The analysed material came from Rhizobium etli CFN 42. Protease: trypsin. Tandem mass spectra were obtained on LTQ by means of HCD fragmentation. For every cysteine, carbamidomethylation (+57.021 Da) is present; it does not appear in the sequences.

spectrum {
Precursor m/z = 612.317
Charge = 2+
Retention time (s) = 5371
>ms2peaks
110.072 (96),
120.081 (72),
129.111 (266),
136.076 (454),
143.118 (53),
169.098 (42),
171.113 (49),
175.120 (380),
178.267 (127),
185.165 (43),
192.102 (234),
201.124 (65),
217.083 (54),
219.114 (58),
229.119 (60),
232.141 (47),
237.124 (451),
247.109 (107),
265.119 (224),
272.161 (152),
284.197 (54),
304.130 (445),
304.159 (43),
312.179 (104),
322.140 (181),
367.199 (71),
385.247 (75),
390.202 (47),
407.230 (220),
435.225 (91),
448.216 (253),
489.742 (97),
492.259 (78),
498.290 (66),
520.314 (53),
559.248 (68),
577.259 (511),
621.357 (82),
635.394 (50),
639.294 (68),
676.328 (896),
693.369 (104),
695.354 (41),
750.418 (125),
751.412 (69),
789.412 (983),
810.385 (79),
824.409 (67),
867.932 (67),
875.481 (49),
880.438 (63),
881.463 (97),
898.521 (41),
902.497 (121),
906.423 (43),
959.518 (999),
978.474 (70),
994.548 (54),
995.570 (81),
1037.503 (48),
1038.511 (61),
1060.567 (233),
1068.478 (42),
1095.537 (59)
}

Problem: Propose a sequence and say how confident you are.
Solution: YTGLLVESADR [very high, 99%]

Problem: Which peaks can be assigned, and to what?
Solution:
* 136.076 = immonium Y
* 143.118 = internal-GL-CO
* 171.113 = internal-GL
* 175.120 = y1
* 201.124 = internal-VE-CO
* 217.083 = internal-ES
* 229.119 = internal-VE
* 237.124 = a2
* 247.109 = b2-H2O
* 265.119 = b2
* 272.161 = internal-TGL
* 284.197 = internal-GLL
* 304.130 = b3-H2O
* 322.140 = b3
* 385.247 = internal-TGLL
* 407.230 = a4
* 435.225 = b4
* 448.216 = y4
* 559.248 = y5-H2O
* 577.259 = y5
* 676.328 = y6
* 789.412 = y7
* 902.497 = y8
* 959.518 = y9
* 1060.567 = y10

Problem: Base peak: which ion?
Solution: The signal at m/z 959.518 is annotated y9: the last 9 residues (GLLVESADR), charge 1+.

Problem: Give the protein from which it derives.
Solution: Probable phosphoglycerate dehydrogenase protein (RHE_CH01024, Q2KBF2), residues 978 to 988.

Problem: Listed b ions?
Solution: b2, b3 and b4.

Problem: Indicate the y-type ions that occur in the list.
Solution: y1, y4, y5, y6, y7, y8, y9 and y10.